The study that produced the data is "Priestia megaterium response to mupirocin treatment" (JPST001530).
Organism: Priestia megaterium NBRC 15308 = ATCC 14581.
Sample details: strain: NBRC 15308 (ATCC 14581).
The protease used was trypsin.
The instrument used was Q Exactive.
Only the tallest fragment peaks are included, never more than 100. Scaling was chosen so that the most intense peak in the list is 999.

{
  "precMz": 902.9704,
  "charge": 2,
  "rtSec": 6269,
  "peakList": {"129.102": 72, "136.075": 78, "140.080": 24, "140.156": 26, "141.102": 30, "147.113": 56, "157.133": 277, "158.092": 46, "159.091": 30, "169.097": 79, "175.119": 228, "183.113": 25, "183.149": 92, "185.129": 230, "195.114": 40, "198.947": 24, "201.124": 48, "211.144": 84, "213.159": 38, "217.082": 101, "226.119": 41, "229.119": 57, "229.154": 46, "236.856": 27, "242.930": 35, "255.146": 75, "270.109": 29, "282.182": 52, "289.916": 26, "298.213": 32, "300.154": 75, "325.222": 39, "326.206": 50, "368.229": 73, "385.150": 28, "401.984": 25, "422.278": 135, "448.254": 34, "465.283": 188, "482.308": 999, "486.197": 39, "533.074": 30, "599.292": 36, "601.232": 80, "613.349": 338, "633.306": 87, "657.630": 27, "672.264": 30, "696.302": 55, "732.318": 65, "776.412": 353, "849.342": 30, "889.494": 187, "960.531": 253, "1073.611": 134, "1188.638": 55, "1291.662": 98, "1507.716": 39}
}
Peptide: ALIDTCDLALYMPPLR - 99%
Modified residues: none
Calculated mass: 1803.9263 Da
Bonds covered: 11 of 15
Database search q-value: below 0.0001
Protein match: Sigma-54 interaction domain protein (BG04_4476, A0A0B6APH4)
Precursor neutral mass: 1803.926 Da
Order not fixed by the main ion series: A1-L2, D4-T5, P13-L15
Ions assigned: Imm-Y at 136.075 | a2 at 157.133 | y1-17 at 158.092 | y1 at 175.119 | internal-PL-28 at 183.149 | b2 at 185.129 | internal-PP at 195.114 | internal-ID-28 at 201.124 | internal-PL at 211.144 | internal-DT at 217.082 | internal-ID at 229.119 | b3 at 298.213 | internal-DLA at 300.154 | y3-17 at 368.229 | y4-17 at 465.283 | y4 at 482.308 | b6-18 at 599.292 | y5 at 613.349 | b7 at 732.318 | y6 at 776.412 | y7 at 889.494 | y8 at 960.531 | y9 at 1073.611 | y10 at 1188.638 | y11 at 1291.662 | y13 at 1507.716